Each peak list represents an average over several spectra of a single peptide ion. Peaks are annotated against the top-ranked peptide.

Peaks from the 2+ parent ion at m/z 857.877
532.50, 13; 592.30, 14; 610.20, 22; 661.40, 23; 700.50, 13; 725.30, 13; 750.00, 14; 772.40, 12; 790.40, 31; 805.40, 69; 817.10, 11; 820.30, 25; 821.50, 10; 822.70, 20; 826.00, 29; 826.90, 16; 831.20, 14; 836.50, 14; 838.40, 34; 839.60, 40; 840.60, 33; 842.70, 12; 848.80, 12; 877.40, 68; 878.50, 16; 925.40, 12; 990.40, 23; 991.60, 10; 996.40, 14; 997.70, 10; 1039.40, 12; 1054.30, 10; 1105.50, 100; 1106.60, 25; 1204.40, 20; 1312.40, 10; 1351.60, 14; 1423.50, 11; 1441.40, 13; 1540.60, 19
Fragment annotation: 661.40 [y5]; 790.40 [y6]; 877.40 [y7]; 990.40 [y8]; 1105.50 [y9]; 1351.60 [y11]; 750.00 [y12²⁺]; 610.20 [b5]; 725.30 [b6]; 838.40 [b7]; 925.40 [b8]; 1054.30 [b9]; 1312.40 [b11]; 1540.60 [b13]; 772.40 [y6-H2O]; 805.40 [y13-H2O²⁺]; 592.30 [b5-H2O]; 820.30 [b7-H2O]; 1423.50 [b12-H2O]; 848.80 [parent-H2O²⁺]; 878.50 [y7 M+1]; 991.60 [y8 M+1]; 1106.60 [y9 M+1]
Leading candidate: SEM[Oxidation]FVDLSEEEEVR (confidence 0.99)
Mods: oxidation on M3
Monoisotopic mass: 1713.7403 Da
Intensity explained: 67%
Bond coverage: 9 of 13
Protein: Ribosome biogenesis protein tsr1 (tsr1, O13956)
Protein positions: 443-456
Organism: Schizosaccharomyces pombe

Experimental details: Organism of origin: Schizosaccharomyces pombe. Fragmented using CID. Fragments were measured at unit resolution, so match them within 0.5 m/z.